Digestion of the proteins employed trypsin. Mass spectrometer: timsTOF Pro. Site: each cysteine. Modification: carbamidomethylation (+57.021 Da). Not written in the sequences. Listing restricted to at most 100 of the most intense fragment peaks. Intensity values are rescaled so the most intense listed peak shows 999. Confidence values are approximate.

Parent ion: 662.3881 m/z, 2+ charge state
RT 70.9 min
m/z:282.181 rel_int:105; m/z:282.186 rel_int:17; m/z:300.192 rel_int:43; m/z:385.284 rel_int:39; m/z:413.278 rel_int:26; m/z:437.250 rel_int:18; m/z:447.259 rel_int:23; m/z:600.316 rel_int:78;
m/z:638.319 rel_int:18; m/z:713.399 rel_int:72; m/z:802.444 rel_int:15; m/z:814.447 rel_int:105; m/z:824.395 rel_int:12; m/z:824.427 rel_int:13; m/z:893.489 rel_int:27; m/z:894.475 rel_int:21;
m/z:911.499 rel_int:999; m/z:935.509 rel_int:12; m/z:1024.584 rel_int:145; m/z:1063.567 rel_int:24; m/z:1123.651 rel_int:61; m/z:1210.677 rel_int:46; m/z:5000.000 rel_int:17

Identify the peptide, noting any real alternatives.
ISVLPTIYYVR
Match probability: 99%
Runners-up: none in contention

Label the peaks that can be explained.
437.25: y3; 600.32: y4; 713.40: y5; 814.45: y6; 911.50: y7; 1024.58: y8; 1123.65: y9; 1210.68: y10; 300.19: b3; 413.28: b4; 893.49: y7-H2O; 894.48: y7-NH3; 282.18: b3-H2O; 385.28: a4; 638.32: internal PTIYY

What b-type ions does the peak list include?
b3 and b4.

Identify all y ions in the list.
y3, y4, y5, y6, y7, y8, y9 and y10.